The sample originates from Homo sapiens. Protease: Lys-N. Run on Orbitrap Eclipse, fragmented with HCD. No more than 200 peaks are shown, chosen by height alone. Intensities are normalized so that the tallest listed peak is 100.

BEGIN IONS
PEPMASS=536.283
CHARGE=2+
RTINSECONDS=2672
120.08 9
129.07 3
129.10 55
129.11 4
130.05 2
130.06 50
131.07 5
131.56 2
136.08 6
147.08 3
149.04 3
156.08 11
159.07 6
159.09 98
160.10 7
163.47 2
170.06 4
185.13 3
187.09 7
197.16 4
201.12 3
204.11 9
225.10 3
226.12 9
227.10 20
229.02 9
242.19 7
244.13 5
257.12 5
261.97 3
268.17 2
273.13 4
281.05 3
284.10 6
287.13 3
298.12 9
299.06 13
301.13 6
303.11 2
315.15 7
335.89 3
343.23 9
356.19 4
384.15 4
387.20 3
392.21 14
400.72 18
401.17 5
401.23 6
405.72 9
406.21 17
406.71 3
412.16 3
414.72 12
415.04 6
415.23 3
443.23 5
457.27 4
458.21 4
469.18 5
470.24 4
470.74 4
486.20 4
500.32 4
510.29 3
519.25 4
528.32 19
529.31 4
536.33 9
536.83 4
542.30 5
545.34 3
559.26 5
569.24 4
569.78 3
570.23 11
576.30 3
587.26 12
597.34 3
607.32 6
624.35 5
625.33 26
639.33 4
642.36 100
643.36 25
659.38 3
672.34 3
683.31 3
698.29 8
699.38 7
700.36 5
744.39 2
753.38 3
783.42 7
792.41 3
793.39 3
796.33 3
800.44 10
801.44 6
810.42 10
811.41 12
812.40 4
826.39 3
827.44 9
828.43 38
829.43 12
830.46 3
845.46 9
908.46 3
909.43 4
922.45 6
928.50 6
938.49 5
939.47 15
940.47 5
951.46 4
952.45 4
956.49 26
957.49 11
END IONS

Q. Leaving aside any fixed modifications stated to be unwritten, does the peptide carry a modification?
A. None to report.

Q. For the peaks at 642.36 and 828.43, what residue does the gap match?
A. The gap is 186.07, which matches tryptophan (W), residue mass 186.08.

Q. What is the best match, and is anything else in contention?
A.
  KLTGGANWQP (0.99)

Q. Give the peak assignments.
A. 642.36 -> b7+; 159.09 -> Imm-W; 828.43 -> b8+; 956.49 -> b9+; 625.33 -> b7-NH3+; 643.36 -> b7+ 13C; 227.10 -> y2-NH3+; 528.32 -> b6+; 406.21 -> b8-NH3++; 939.47 -> b9-NH3+; 414.72 -> b8++; 811.41 -> b8-NH3+; 829.43 -> b8+ 13C; 957.49 -> b9+ 13C; 800.44 -> a8+; 810.42 -> b8-H2O+; 343.23 -> b3+; 226.12 -> y2-H2O+; 405.72 -> b8-H2O++; 315.15 -> int WQ; 242.19 -> b2+; 160.10 -> Imm-W 13C; 801.44 -> a8+ 13C; 928.50 -> a9+; 301.13 -> int NW; 159.07 -> int TG; 938.49 -> b9-H2O+; 940.47 -> b9-NH3+ 13C; 244.13 -> y2+; 624.35 -> b7-H2O+; 470.24 -> b9-NH3++; 457.27 -> b5+; 529.31 -> b6+ 13C; 500.32 -> a6+; 273.13 -> int NW-CO; 406.71 -> b8-NH3++ 13C; 129.07 -> int GA; 287.13 -> int TGGA

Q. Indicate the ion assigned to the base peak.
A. It is b7+ at m/z 642.36: the first 7 residues (KLTGGAN), charge 1+.

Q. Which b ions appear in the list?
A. b2, b3, b5, b6, b7, b8 and b9.

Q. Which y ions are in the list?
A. y2.